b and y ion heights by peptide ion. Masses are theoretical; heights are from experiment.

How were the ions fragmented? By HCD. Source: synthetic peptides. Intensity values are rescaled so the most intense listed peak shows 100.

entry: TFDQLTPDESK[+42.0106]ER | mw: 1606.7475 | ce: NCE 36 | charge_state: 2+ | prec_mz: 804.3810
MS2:
  {"mz": 175.119, "int": 13.00} [y1]
  {"mz": 249.123, "int": 20.00} [b2]
  {"mz": 304.162, "int": 1.00} [y2]
  {"mz": 364.150, "int": 12.00} [b3]
  {"mz": 451.714, "int": 5.00} [y7(2+)]
  {"mz": 474.267, "int": 2.00} [y3]
  {"mz": 492.209, "int": 5.00} [b4]
  {"mz": 561.299, "int": 13.00} [y4]
  {"mz": 605.293, "int": 4.00} [b5]
  {"mz": 690.342, "int": 33.01} [y5]
  {"mz": 805.369, "int": 11.00} [y6]
  {"mz": 902.421, "int": 100.00} [y7]
  {"mz": 1003.469, "int": 42.99} [y8]
  {"mz": 1116.553, "int": 20.00} [y9]
  {"mz": 1244.612, "int": 4.00} [y10]
  {"mz": 1359.639, "int": 8.00} [y11]
//

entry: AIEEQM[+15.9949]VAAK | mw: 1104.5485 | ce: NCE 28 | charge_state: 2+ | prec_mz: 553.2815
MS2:
  {"mz": 147.113, "int": 17.00} [y1]
  {"mz": 185.128, "int": 56.98} [b2]
  {"mz": 218.150, "int": 25.00} [y2]
  {"mz": 289.187, "int": 24.00} [y3]
  {"mz": 314.171, "int": 9.00} [b3]
  {"mz": 332.178, "int": 3.00} [y6(2+)]
  {"mz": 388.255, "int": 10.00} [y4]
  {"mz": 443.214, "int": 5.00} [b4]
  {"mz": 461.221, "int": 10.00} [y8(2+)]
  {"mz": 517.763, "int": 7.00} [y9(2+)]
  {"mz": 535.291, "int": 12.00} [y5]
  {"mz": 571.272, "int": 1.00} [b5]
  {"mz": 663.349, "int": 18.99} [y6]
  {"mz": 718.308, "int": 3.00} [b6]
  {"mz": 792.392, "int": 37.01} [y7]
  {"mz": 817.376, "int": 2.00} [b7]
  {"mz": 888.413, "int": 4.00} [b8]
  {"mz": 921.435, "int": 100.00} [y8]
  {"mz": 959.450, "int": 3.00} [b9]
//

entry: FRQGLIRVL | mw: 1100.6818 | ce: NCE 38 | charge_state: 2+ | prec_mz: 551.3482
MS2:
  {"mz": 132.102, "int": 22.00} [y1]
  {"mz": 231.170, "int": 12.00} [y2]
  {"mz": 245.132, "int": 8.00} [b4(2+)]
  {"mz": 301.674, "int": 5.00} [b5(2+)]
  {"mz": 304.177, "int": 31.01} [b2]
  {"mz": 387.271, "int": 16.00} [y3]
  {"mz": 436.267, "int": 58.01} [b7(2+)]
  {"mz": 477.814, "int": 12.00} [y8(2+)]
  {"mz": 485.801, "int": 9.00} [b8(2+)]
  {"mz": 489.257, "int": 8.00} [b4]
  {"mz": 500.355, "int": 21.00} [y4]
  {"mz": 602.341, "int": 75.98} [b5]
  {"mz": 613.440, "int": 11.00} [y5]
  {"mz": 670.461, "int": 66.02} [y6]
  {"mz": 715.425, "int": 42.99} [b6]
  {"mz": 798.520, "int": 100.00} [y7]
//

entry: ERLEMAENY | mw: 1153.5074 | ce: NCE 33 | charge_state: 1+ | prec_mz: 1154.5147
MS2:
  {"mz": 286.151, "int": 35.01} [b2]
  {"mz": 296.124, "int": 15.00} [y2]
  {"mz": 399.235, "int": 10.00} [b3]
  {"mz": 528.278, "int": 66.99} [b4]
  {"mz": 659.318, "int": 17.00} [b5]
  {"mz": 730.355, "int": 30.00} [b6]
  {"mz": 859.398, "int": 89.99} [b7]
  {"mz": 973.441, "int": 62.99} [b8]
  {"mz": 1025.472, "int": 100.00} [y8]
//

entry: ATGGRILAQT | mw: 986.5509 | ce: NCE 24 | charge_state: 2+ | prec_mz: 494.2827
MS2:
  {"mz": 120.066, "int": 34.62} [y1]
  {"mz": 173.092, "int": 67.97} [b2]
  {"mz": 230.114, "int": 29.49} [b3]
  {"mz": 248.124, "int": 34.62} [y2]
  {"mz": 319.161, "int": 17.94} [y3]
  {"mz": 335.206, "int": 7.69} [b7(2+)]
  {"mz": 370.724, "int": 17.94} [b8(2+)]
  {"mz": 408.240, "int": 5.13} [y8(2+)]
  {"mz": 432.245, "int": 3.85} [y4]
  {"mz": 434.754, "int": 69.24} [b9(2+)]
  {"mz": 443.236, "int": 7.69} [b5]
  {"mz": 458.764, "int": 12.82} [y9(2+)]
  {"mz": 556.320, "int": 12.82} [b6]
  {"mz": 669.404, "int": 75.63} [b7]
  {"mz": 740.441, "int": 100.00} [b8]
  {"mz": 758.452, "int": 6.41} [y7]
  {"mz": 815.473, "int": 76.90} [y8]
  {"mz": 868.500, "int": 38.45} [b9]
  {"mz": 916.521, "int": 3.85} [y9]
//

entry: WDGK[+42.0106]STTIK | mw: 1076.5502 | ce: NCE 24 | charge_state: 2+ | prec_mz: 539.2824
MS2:
  {"mz": 147.113, "int": 26.00} [y1]
  {"mz": 260.197, "int": 10.00} [y2]
  {"mz": 302.114, "int": 35.01} [b2]
  {"mz": 359.135, "int": 5.00} [b3]
  {"mz": 361.245, "int": 11.00} [y3]
  {"mz": 388.729, "int": 3.00} [y7(2+)]
  {"mz": 462.292, "int": 11.00} [y4]
  {"mz": 529.241, "int": 8.00} [b4]
  {"mz": 549.324, "int": 32.01} [y5]
  {"mz": 719.430, "int": 11.00} [y6]
  {"mz": 776.451, "int": 100.00} [y7]
  {"mz": 891.478, "int": 73.00} [y8]
  {"mz": 931.452, "int": 3.00} [b8]
//

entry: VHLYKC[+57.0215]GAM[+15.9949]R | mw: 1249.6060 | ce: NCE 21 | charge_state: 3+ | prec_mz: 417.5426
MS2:
  {"mz": 237.135, "int": 37.99} [b2]
  {"mz": 305.625, "int": 8.00} [y5(2+)]
  {"mz": 321.192, "int": 2.00} [b5(2+)]
  {"mz": 350.219, "int": 10.00} [b3]
  {"mz": 369.673, "int": 10.00} [y6(2+)]
  {"mz": 393.191, "int": 2.00} [y3]
  {"mz": 401.207, "int": 5.00} [b6(2+)]
  {"mz": 450.213, "int": 10.00} [y4]
  {"mz": 451.205, "int": 18.99} [y7(2+)]
  {"mz": 507.747, "int": 100.00} [y8(2+)]
  {"mz": 513.282, "int": 4.00} [b4]
  {"mz": 576.276, "int": 13.00} [y9(2+)]
  {"mz": 610.244, "int": 10.00} [y5]
  {"mz": 641.377, "int": 2.00} [b5]
  {"mz": 738.339, "int": 4.00} [y6]
//

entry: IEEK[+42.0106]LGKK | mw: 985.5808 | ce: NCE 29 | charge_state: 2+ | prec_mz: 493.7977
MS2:
  {"mz": 147.113, "int": 24.00} [y1]
  {"mz": 243.134, "int": 49.00} [b2]
  {"mz": 275.208, "int": 5.00} [y2]
  {"mz": 332.229, "int": 16.00} [y3]
  {"mz": 372.177, "int": 4.00} [b3]
  {"mz": 372.734, "int": 10.00} [y6(2+)]
  {"mz": 437.256, "int": 28.00} [y7(2+)]
  {"mz": 445.313, "int": 17.00} [y4]
  {"mz": 542.282, "int": 10.00} [b4]
  {"mz": 615.419, "int": 23.00} [y5]
  {"mz": 655.366, "int": 4.00} [b5]
  {"mz": 712.388, "int": 2.00} [b6]
  {"mz": 744.461, "int": 100.00} [y6]
  {"mz": 840.483, "int": 3.00} [b7]
  {"mz": 873.504, "int": 81.01} [y7]
//

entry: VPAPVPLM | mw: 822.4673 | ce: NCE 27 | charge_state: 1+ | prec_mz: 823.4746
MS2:
  {"mz": 197.128, "int": 11.00} [b2]
  {"mz": 263.142, "int": 2.00} [y2]
  {"mz": 268.166, "int": 12.00} [b3]
  {"mz": 360.195, "int": 83.01} [y3]
  {"mz": 365.218, "int": 37.99} [b4]
  {"mz": 459.264, "int": 2.00} [y4]
  {"mz": 464.287, "int": 100.00} [b5]
  {"mz": 556.316, "int": 39.99} [y5]
  {"mz": 561.340, "int": 3.00} [b6]
  {"mz": 627.353, "int": 7.00} [y6]
  {"mz": 674.424, "int": 17.00} [b7]
  {"mz": 724.406, "int": 15.00} [y7]
//

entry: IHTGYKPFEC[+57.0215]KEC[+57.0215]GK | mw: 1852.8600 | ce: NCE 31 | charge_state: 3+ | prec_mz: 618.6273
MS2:
  {"mz": 147.113, "int": 6.00} [y1]
  {"mz": 204.134, "int": 7.00} [y2]
  {"mz": 251.150, "int": 77.00} [b2]
  {"mz": 352.198, "int": 9.00} [b3]
  {"mz": 364.165, "int": 13.00} [y3]
  {"mz": 391.170, "int": 3.00} [y6(2+)]
  {"mz": 493.208, "int": 6.00} [y4]
  {"mz": 529.226, "int": 2.00} [y8(2+)]
  {"mz": 572.283, "int": 3.00} [b5]
  {"mz": 577.752, "int": 21.00} [y9(2+)]
  {"mz": 621.302, "int": 5.00} [y5]
  {"mz": 641.800, "int": 15.00} [y10(2+)]
  {"mz": 700.378, "int": 2.00} [b6]
  {"mz": 723.331, "int": 4.00} [y11(2+)]
  {"mz": 751.842, "int": 22.00} [y12(2+)]
  {"mz": 781.333, "int": 10.00} [y6]
  {"mz": 802.366, "int": 100.00} [y13(2+)]
  {"mz": 854.385, "int": 2.00} [b14(2+)]
  {"mz": 870.895, "int": 4.00} [y14(2+)]
  {"mz": 910.376, "int": 8.00} [y7]
  {"mz": 1057.444, "int": 5.00} [y8]
  {"mz": 1154.497, "int": 40.99} [y9]
  {"mz": 1282.592, "int": 2.00} [y10]
//